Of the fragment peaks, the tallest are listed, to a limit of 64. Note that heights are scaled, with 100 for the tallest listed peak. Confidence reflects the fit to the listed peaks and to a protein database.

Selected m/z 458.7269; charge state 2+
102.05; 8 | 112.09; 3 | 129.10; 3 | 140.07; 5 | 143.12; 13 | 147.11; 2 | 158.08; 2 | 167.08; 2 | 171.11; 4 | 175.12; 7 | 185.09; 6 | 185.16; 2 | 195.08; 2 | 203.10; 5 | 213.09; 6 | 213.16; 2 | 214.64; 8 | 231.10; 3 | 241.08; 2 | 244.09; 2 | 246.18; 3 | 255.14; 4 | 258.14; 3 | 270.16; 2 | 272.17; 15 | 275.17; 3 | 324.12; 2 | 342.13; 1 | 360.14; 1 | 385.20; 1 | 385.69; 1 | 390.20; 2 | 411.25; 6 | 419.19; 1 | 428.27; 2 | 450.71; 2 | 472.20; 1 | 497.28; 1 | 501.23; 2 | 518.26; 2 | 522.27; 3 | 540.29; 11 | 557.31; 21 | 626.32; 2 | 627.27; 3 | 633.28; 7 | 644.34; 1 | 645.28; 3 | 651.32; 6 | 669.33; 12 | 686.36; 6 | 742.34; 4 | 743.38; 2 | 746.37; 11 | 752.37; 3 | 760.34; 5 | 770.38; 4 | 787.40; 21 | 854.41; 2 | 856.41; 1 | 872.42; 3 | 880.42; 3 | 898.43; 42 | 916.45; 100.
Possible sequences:
- ETEERPR (70%)
Annotation:
102.05 → a1
112.09 → R-NH3 immonium
175.12 → y1
203.10 → a2
213.09 → b2-H2O
231.10 → b2
255.14 → y2-NH3
270.16 → y4-H2O++
272.17 → y2
342.13 → b3-H2O
360.14 → b3
385.20 → y6-H2O++
385.69 → y6-NH3++
411.25 → y3-NH3
428.27 → y3
540.29 → y4-NH3
557.31 → y4
645.28 → b5
669.33 → y5-NH3
686.36 → y5
742.34 → b6
770.38 → y6-NH3
787.40 → y6
916.45 → p

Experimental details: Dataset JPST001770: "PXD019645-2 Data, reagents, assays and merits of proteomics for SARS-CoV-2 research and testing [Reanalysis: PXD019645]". The enzyme used for digestion was trypsin. The spectra were recorded on Orbitrap Fusion Lumos.